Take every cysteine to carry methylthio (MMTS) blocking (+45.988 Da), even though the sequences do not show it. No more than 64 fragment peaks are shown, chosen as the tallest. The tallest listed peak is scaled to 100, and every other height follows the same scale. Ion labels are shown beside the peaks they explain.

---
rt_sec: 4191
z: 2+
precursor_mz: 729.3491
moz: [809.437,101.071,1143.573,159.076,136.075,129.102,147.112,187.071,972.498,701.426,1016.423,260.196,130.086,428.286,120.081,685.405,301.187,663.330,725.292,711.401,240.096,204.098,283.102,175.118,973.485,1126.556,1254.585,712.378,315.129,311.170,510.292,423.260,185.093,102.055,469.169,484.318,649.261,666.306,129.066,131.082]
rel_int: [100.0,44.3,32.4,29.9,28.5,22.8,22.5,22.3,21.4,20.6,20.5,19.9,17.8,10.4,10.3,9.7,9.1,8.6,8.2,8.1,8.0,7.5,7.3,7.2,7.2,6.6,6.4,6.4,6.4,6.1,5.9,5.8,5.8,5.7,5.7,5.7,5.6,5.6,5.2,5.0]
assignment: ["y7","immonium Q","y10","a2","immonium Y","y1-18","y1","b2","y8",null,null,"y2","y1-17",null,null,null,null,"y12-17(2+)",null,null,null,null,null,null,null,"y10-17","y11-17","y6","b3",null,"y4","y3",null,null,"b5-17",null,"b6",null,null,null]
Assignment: DAQGNYPTTSYIK
Probability: 0.99
PTMs: none | Formula: C64H96N16O23 | From protein: DNA polymerase epsilon subunit D (DPB4, Q04603) | Location: 9-21 | Species: Saccharomyces cerevisiae | Measured neutral mass: 1456.684 Da

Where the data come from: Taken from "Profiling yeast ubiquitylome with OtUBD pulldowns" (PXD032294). Sampled organism(s): Saccharomyces cerevisiae. Conditions of this sample: material: whole cell lysate, affinity pulldown eluate; medium: YPD; time: mid-exponential phase. Protein digestion was performed with trypsin. The spectra were recorded on Q Exactive.